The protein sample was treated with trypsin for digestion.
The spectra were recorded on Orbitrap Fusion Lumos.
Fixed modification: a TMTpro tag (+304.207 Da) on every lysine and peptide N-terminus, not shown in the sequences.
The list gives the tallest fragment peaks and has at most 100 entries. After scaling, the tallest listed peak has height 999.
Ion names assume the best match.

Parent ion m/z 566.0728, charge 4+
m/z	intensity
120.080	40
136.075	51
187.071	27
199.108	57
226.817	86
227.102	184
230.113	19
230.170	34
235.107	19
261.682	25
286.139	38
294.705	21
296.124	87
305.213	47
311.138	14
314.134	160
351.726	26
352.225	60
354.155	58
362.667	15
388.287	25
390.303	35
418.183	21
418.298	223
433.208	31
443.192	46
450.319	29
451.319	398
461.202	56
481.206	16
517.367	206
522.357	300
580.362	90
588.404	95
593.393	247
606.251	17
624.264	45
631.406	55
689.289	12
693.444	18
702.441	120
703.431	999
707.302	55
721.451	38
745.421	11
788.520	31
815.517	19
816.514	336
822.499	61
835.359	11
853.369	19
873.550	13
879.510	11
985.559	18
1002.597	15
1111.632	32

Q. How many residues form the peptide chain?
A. Peptide length = 15 residues.

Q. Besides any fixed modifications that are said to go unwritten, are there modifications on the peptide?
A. Nope.

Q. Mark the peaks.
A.
y1 451.319
y2 522.357
y2++ 261.682
y3 593.393
y4 721.451
y5 822.499
y6 985.559
b1 418.298
b2 517.367
b3 588.404
b4 703.431
b5 816.514
b8-H2O 1111.632
a1 390.303
a5 788.520
internal AD 187.071
internal PE-CO 199.108
internal PE 227.102
internal TQ 230.113
internal SF 235.107
internal VAD 286.139
internal PES-H2O 296.124
internal FY 311.138
internal PES 314.134
internal PESF 461.202
internal PESFY 624.264
immonium F 120.080
immonium Y 136.075
whole tag 305.213

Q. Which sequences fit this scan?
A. LVADLPESFYTQAAK, probability 99%

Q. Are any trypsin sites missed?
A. Zero.

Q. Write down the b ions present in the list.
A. b1, b2, b3, b4 and b5.

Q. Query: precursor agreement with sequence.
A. The mass error is +0.9 ppm, as the calculated m/z is 566.0723.